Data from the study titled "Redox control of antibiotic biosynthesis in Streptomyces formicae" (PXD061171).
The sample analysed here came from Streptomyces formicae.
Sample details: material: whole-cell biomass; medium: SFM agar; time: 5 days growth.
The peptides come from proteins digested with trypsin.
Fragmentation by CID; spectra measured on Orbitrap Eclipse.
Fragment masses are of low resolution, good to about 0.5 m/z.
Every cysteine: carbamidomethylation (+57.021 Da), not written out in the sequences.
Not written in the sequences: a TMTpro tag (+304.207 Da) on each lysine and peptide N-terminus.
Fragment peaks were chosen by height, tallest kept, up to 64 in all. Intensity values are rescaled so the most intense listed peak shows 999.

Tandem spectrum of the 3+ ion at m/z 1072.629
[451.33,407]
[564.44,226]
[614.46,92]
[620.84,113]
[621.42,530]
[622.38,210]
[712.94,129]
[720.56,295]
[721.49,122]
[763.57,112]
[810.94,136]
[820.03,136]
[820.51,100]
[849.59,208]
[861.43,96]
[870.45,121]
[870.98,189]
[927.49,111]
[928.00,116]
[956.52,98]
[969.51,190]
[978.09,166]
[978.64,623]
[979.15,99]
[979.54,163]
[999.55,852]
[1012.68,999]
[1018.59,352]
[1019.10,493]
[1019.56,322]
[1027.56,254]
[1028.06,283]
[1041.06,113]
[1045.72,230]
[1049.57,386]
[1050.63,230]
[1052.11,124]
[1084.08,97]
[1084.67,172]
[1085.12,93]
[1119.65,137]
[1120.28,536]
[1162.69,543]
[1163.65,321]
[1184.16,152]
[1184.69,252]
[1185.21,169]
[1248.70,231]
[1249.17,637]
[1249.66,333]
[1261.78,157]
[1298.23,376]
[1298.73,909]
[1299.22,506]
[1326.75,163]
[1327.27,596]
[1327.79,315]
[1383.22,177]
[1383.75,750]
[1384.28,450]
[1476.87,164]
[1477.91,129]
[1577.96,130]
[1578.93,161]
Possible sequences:
1. KAM(+15.99)LGDIATLTGGTVIAEEVGLK [near certain]
Mods: oxidation on M3; Formula: C124[13C]21H250N28[15N]6O43S; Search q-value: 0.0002; Precursor neutral mass: 3214.865 Da
Marked peaks:
m/z 451.33: y1
m/z 564.44: y2
m/z 620.84: b6^2
m/z 621.42: y3
m/z 622.38: y3 iso1
m/z 712.94: b8^2
m/z 720.56: y4
m/z 721.49: y4 iso1
m/z 763.57: b9^2
m/z 820.03: b10^2
m/z 849.59: y5
m/z 870.98: b11^2
m/z 928.00: b13^2
m/z 969.51: b14-NH3^2 or b14-H2O^2
m/z 978.09: b14^2
m/z 978.64: y6
m/z 1018.59: b15-H2O^2
m/z 1028.06: b15^2
m/z 1049.57: y7
m/z 1084.08: b16^2
m/z 1119.65: b17^2
m/z 1162.69: y8
m/z 1163.65: y8 iso1
m/z 1184.16: b18^2
m/z 1249.17: b19^2
m/z 1261.78: y9
m/z 1298.73: b20^2
m/z 1326.75: b21^2
m/z 1383.75: b22^2
m/z 1476.87: y12
m/z 1477.91: y12 iso1
m/z 1577.96: y13